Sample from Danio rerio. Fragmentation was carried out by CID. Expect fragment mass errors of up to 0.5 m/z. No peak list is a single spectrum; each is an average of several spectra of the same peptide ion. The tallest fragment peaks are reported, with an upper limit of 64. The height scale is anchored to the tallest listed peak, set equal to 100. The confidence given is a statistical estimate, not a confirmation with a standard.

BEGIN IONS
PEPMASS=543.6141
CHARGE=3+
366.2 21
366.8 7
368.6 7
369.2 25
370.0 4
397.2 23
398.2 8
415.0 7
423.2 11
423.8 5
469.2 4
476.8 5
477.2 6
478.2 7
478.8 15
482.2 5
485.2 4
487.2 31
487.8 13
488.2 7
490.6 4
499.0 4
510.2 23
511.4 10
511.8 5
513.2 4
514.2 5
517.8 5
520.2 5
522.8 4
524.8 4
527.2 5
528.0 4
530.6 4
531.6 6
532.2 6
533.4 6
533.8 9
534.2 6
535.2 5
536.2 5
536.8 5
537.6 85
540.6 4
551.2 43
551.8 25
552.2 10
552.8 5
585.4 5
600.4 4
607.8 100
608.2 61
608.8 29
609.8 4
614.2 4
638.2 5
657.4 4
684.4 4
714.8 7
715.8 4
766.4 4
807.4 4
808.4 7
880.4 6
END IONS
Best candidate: EADVLQQNPPKFDK - 99%
Calculated mass: 1627.8206 Da; Stretches of unproven order: E1-V4, P9-K14
Interpreted peaks: y6^2+ (366.2); y7^2+ (423.2); y8^2+ (487.2); y9^2+ (551.2); y10^2+ (607.8); b4-H2O (397.2); b5-H2O (510.2); b4-H2O isotope (398.2); b5-H2O isotope (511.4)